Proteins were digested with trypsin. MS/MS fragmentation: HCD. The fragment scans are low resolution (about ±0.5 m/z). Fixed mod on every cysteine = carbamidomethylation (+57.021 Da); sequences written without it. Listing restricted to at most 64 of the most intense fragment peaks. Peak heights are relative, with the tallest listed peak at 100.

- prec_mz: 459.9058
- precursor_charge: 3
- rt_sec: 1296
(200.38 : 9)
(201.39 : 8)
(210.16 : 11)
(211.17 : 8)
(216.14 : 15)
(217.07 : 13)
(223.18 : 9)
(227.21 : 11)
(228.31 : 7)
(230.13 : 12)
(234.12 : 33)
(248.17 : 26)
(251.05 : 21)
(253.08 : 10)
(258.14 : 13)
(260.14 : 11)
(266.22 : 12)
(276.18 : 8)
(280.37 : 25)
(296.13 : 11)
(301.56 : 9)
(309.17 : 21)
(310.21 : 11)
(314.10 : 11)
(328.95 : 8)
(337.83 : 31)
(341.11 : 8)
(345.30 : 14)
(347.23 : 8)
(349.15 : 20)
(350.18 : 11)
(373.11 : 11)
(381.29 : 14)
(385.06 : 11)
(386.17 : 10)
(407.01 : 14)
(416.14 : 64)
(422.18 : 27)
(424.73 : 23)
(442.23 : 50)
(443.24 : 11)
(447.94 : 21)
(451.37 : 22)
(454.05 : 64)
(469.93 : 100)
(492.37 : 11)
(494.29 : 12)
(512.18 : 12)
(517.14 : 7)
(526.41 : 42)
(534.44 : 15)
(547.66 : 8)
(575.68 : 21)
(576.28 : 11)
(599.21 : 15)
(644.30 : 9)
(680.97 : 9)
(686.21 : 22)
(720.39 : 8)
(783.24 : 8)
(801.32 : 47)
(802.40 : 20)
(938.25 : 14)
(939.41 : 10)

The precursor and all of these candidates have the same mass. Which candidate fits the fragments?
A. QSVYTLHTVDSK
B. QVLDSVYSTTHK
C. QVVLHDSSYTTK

Answer C: QVVLHDSSYTTK.

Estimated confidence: 99%
Identified fragments:
- y2, 248.17
- y3, 349.15
- y4, 512.18
- y5, 599.21
- y6, 686.21
- y7, 801.32
- y8, 938.25
- y8++, 469.93
- y9++, 526.41
- y10++, 575.68
- y2-H2O, 230.13
- y9-H2O++, 517.14
- b2-H2O, 210.16
- b3-H2O, 309.17
- b4-H2O, 422.18
- b6-H2O++, 337.83
- parent-H2O+++, 454.05
- y7 M+1, 802.40
- y8 M+1, 939.41